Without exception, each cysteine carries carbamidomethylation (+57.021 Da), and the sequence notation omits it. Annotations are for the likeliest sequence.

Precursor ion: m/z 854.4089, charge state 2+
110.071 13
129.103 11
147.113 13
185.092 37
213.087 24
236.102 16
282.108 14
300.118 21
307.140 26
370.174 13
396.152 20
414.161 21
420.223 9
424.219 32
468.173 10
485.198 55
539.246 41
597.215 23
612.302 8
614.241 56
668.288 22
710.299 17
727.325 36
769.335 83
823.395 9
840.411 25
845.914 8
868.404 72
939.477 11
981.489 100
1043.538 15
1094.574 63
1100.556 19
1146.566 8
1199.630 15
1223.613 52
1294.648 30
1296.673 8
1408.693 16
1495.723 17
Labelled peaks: 147.113 (y1 +K) | 424.219 (y4 +GGY) | 539.246 (y5 +N[Deamidated]) | 668.288 (y6 +E) | 769.335 (y7 +T) | 868.404 (y8 +V) | 981.489 (y9 +L) | 1094.574 (y10 +I) | 1223.613 (y11 +E) | 1294.648 (y12 +A) | 1408.693 (y13 +N) | 1495.723 (y14 +S) | 213.087 (b2 +DP) | 300.118 (b3 +S) | 414.161 (b4 +N) | 485.198 (b5 +A) | 614.241 (b6 +E) | 727.325 (b7 +I) | 840.411 (b8 +L) | 939.477 (b9 +V) | 129.103 (y1-H2O) | 282.108 (b3-H2O) | 396.152 (b4-H2O) | 468.173 (b5-NH3) | 597.215 (b6-NH3) | 710.299 (b7-NH3) | 185.092 (a2) | 370.174 (internal PSNA) | 612.302 (internal PSNAEI)
Interpretation: DPSNAEILVTEN[Deamidated]GGYK
Estimated confidence: confident
Alternatives: nothing close
PTMs: deamidation on N12
Formula: C73H114N18O29
Intensity explained: 86%
Bond coverage: 12 of 15
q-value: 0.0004
Order taken from the database: D1-P2, G13-Y15

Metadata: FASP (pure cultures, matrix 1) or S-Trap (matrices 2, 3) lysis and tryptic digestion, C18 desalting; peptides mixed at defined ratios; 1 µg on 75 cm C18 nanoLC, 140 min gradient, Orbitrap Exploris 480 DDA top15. Proteolysis was carried out with trypsin. The spectra come from Orbitrap Exploris 480, and fragmentation was by HCD.